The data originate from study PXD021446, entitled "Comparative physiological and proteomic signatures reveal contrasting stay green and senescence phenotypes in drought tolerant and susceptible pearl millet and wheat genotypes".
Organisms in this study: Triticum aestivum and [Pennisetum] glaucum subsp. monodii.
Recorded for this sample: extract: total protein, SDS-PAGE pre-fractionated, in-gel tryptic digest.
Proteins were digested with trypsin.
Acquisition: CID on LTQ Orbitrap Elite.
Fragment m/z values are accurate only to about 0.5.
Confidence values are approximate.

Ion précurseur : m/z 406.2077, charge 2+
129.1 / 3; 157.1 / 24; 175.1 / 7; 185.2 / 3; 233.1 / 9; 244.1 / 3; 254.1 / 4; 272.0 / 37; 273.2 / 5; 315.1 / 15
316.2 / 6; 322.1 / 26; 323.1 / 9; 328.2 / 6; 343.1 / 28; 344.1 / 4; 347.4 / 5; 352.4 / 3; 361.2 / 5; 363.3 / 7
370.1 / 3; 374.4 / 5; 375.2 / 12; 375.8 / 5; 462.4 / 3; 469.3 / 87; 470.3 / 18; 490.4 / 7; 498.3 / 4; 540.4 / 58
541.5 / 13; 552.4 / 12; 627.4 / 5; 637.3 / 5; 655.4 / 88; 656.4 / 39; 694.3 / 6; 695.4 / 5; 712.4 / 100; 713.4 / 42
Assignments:
y1+ +R: 175.1
y2+ +F: 322.1
y3+ +F: 469.3
y4+ +A: 540.4
y5+ +D: 655.4
y5++: 328.2
y6+ +G: 712.4
b2+ +VG: 157.1
b3+ +D: 272.0
b4+ +A: 343.1
b5+ +F: 490.4
y6-H2O+: 694.3
b3-H2O+: 254.1
a2+: 129.1
a3+: 244.1
a4+: 315.1
y3+ M+1: 470.3
y4+ M+1: 541.5
y5+ M+1: 656.4
y6+ M+1: 713.4
Likeliest peptide: VGDAFFR
Match confidence: near certain
Mods: none
Chemical formula: C38H54N10O10
Precursor error: -2.0 ppm
Explained intensity: 84%
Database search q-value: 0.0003
Order taken from the database: none